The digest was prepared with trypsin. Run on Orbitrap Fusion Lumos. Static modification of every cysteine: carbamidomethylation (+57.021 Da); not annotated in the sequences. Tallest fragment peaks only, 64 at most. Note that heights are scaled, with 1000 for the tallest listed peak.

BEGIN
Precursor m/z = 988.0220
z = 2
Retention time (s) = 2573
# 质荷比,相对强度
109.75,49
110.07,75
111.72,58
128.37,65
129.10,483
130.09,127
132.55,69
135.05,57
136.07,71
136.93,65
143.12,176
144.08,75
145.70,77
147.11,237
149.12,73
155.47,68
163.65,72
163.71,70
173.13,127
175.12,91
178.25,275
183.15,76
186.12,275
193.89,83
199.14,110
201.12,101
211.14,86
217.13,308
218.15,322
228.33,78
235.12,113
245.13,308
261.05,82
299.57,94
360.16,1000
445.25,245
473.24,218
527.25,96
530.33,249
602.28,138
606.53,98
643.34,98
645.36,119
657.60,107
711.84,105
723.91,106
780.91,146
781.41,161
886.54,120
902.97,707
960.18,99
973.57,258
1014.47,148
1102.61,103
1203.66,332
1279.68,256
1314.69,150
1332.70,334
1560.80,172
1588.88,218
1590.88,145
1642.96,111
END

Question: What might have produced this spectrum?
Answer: AVPFDIETESLKDAQIAK
Certainty: 0.99

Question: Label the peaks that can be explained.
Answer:
y1-H2O 129.10
y1-NH3 130.09
a2 143.12
y1 147.11
y2-NH3 201.12
y2 218.15
internal PFD 360.16
internal PFDI 473.24
y5 530.33
internal PFDIE 602.28
b6 643.34
y6 645.36
y14^2 780.91
y14^2 iso1 781.41
y8 886.54
y16^2 902.97
y9 973.57
y10 1102.61
y11 1203.66
y12-H2O 1314.69
y12 1332.70
y14 1560.80

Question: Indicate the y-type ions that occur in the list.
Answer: y1, y2, y5, y6, y8, y9, y10, y11, y12, y14 and y16.

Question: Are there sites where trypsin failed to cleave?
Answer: 1 altogether: after K12.

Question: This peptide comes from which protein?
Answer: Uncharacterized protein (D2S45_03290, A0A425VQP0), residues 396 to 413; the same sequence is also encoded elsewhere (other genes: 5).